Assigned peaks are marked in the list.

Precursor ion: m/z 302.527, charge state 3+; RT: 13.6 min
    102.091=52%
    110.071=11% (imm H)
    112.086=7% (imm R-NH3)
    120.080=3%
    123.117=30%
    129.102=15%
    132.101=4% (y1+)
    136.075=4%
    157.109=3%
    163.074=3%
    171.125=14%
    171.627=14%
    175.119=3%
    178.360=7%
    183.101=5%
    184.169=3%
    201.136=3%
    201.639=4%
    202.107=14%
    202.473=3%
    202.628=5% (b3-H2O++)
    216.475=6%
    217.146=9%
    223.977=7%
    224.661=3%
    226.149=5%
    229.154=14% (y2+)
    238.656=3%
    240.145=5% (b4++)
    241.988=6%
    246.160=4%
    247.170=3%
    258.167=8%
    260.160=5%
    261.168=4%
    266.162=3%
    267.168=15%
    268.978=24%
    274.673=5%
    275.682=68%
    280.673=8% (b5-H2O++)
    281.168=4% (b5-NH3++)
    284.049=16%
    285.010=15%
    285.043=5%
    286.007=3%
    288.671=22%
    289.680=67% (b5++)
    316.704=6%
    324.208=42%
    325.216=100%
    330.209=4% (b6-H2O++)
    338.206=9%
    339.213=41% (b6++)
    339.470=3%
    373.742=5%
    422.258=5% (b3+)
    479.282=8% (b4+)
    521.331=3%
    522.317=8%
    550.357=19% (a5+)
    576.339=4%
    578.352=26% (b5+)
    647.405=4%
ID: RKHGVVPL - secure, 99%
Mods: none; Monoisotopic mass: 904.5607 Da; Share of listed intensity explained: 27%; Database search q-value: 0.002; Protein match: Large ribosomal subunit protein eL21 (RPL21, P46778); Species: Homo sapiens; Residues the ladder does not order: R1-H3

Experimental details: Sample source (organism): Homo sapiens. Conditions of this sample: material: sperm; extract: acid-extracted protamines, gel bands of protamine 1 and 2. The proteins underwent chymotrypsin digestion. Instrument = Orbitrap Fusion Lumos.